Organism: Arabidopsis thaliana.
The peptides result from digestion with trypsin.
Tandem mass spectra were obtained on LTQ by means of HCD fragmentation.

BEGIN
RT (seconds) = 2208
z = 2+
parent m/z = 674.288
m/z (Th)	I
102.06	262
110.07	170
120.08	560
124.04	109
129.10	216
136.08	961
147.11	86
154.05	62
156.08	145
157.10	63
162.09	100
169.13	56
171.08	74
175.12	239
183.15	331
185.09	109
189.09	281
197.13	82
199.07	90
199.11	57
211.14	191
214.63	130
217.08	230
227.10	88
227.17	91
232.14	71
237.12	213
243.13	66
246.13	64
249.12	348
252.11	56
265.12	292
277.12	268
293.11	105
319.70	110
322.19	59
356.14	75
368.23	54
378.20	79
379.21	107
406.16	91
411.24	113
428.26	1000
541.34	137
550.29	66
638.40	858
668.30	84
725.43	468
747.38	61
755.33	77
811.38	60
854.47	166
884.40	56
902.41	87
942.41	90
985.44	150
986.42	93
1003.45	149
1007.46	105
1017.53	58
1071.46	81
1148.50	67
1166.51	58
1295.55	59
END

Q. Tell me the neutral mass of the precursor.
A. It comes to 1346.561 Da, via (m/z − 1.00728) × 2.

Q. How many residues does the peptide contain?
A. Residues: 10.

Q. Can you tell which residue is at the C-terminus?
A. R = arginine.

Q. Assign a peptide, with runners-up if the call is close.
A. FEEMNM[+15.9949]DLFR
Posterior probability: 90%
Competing matches: FEEM[+15.9949]NMDLFR (prob. 5%)

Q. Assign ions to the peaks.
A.
mz,ion
102.06,imm E
120.08,imm F
175.12,y(1)
249.12,a(2)
277.12,b(2)
322.19,y(2)
406.16,b(3)
550.29,y(4)
747.38,y(6)-CH4SO
811.38,y(6)
942.41,y(7)
1007.46,y(8)-CH4SO
1071.46,y(8)
Probable second peptide in the scan: SESINHSFTYESPLPVGR [z=3] - b(2) 217.08, y(2) 232.14, y(4) 428.26, y(5) 541.34, y(6) 638.40, b(6) 668.30, y(7) 725.43, b(7) 755.33, y(8) 854.47, b(9) 1003.45, y(9) 1017.53, b(10) 1166.51, b(11) 1295.55